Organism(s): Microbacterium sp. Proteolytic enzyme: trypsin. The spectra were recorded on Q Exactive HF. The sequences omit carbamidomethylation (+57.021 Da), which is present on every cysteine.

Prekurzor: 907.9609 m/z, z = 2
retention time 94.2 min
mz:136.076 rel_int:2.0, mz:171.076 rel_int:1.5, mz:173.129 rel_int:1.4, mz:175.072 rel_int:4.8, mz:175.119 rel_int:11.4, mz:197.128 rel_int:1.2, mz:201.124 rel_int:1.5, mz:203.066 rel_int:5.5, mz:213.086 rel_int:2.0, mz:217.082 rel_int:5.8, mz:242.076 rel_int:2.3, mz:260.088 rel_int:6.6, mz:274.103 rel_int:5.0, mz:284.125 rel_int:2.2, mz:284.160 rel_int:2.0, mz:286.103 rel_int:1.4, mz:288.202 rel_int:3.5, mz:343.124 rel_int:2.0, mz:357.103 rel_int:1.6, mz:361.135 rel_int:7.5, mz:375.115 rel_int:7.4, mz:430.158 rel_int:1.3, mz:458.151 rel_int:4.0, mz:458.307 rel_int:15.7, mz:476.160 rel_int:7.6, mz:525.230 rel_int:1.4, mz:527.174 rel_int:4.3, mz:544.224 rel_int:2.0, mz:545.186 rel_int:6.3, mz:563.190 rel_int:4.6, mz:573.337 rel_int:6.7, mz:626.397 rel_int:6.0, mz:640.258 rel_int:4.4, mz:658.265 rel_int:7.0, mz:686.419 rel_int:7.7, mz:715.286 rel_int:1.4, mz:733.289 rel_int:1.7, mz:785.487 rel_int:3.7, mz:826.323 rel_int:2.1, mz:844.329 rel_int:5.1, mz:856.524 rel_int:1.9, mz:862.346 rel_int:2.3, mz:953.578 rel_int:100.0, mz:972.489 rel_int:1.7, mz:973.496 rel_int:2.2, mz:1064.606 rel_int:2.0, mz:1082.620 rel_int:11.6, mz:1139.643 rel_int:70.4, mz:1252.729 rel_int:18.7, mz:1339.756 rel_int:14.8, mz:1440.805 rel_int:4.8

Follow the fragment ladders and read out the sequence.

The neutral mass of the precursor (m/z 907.9609, 2+) is 1813.907 Da.

y series, C-terminal end first, starting from the mass of water plus a proton (19.018):
y1 175.119: +156.101 = R
y2 288.202: +113.083 = L/I
y4 458.307: +170.105 = a gap consistent with A + V, or G + L/I
y5 573.337: +115.030 = D
y6 686.419: +113.082 = L/I
y7 785.487: +99.068 = V
y8 856.524: +71.037 = A
y9 953.578: +97.054 = P
y10 1082.620: +129.042 = E
y11 1139.643: +57.023 = G
y12 1252.729: +113.086 = L/I
y13 1339.756: +87.027 = S
y14 1440.805: +101.049 = T
Step from the last y ion to MH+: 374.11 = unidentified residues

b series from the N-terminal end, starting value H+ (1.007):
b2 203.066: +202.059 = a gap consistent with A + M, or D + S
b3 260.088: +57.022 = G
b4 375.115: +115.027 = D
b5 476.160: +101.045 = T
b6 563.190: +87.030 = S
b? 862.346: +299.156 = a gap consistent with L/I + W

What the steps support is {202.059}GDTSLGEPAVLD{170.105}LR; they leave the rest open. L = Leu or Ile.

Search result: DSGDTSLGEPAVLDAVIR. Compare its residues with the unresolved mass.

DS accounts for the 202.059 gap (calc. 202.059).
AV accounts for the 170.105 gap (calc. 170.106).
Its calculated mass is 1813.906 Da, and the precursor gives 1813.907.

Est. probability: 99%
Annotation: 173.129 is SL-CO internal, 175.072 is a2, 175.119 is y1, 201.124 is SL internal, 203.066 is b2, 217.082 is DT internal, 242.076 is b3-H2O, 260.088 is b3, 274.103 is GDT internal, 284.125 is GEP internal, 288.202 is y2, 357.103 is b4-H2O, 361.135 is SGDT internal, 375.115 is b4, 458.151 is b5-H2O, 458.307 is y4, 476.160 is b5, 545.186 is b6-H2O, 563.190 is b6, 573.337 is y5, 658.265 is b7-H2O, 686.419 is y6, 715.286 is b8-H2O, 785.487 is y7, 844.329 is b9-H2O, 856.524 is y8, 862.346 is b9, 953.578 is y9, 1064.606 is y10-H2O, 1082.620 is y10, 1139.643 is y11, 1252.729 is y12, 1339.756 is y13, 1440.805 is y14